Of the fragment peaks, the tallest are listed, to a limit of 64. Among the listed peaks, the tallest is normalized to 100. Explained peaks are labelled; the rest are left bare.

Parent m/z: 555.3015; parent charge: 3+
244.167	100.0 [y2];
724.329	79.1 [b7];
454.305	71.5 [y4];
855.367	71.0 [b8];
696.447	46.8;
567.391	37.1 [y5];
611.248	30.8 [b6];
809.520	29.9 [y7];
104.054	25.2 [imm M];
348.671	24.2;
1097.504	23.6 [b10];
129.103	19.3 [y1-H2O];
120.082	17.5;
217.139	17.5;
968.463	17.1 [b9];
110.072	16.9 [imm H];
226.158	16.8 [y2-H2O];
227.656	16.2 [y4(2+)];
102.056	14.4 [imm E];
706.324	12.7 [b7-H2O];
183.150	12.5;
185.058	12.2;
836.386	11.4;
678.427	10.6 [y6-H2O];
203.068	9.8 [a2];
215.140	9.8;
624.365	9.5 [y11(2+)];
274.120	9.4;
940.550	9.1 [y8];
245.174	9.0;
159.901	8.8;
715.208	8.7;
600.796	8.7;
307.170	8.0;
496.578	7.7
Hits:
#1 DDSVHGIMIELPLPK (prob. 98%)
Formula: C74H122N18O23S
Intensity explained: 75%
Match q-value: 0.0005
Residues whose order the peaks leave open: D1-V4, H5-G6, P12-L13, P14-K15

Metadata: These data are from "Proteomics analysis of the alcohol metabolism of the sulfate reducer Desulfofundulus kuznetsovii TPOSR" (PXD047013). This one is from Desulfofundulus sp. TPOSR. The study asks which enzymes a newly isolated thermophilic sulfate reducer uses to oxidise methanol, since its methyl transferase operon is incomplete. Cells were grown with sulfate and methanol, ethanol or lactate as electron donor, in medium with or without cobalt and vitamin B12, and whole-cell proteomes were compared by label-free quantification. Conditions of this sample: strain: TPOSR (DSM 110707); genome: GCF_011393055.1; material: cells; treatment: methanol (20 mM) as electron donor; time: mid-exponential phase. The digestion used trypsin. Fragmentation by HCD; spectra measured on Orbitrap Exploris 480.